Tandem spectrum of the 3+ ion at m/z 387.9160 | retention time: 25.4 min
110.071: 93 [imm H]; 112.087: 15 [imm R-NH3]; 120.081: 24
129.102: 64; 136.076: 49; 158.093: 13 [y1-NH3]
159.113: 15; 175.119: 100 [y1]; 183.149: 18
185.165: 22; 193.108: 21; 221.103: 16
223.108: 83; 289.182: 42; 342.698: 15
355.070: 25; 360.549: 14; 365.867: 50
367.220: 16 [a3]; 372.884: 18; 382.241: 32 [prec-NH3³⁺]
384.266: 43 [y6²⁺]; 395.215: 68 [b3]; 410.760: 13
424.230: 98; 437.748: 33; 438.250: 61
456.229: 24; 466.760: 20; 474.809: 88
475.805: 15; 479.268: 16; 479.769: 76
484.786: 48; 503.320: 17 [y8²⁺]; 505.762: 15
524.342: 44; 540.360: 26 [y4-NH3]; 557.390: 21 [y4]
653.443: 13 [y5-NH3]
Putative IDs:
  RTHPLLIRR, 60%
  RTHPLLLRR, 35%
Measured neutral mass: 1160.726 Da

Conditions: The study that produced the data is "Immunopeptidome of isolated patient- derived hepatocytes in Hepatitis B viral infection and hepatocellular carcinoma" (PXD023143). The sample was obtained from Homo sapiens. Sample conditions: extract: HLA-I bound peptides (immunoprecipitation). No protease step here; the peptides were measured undigested. How were the spectra acquired? On Orbitrap Fusion Lumos, using HCD.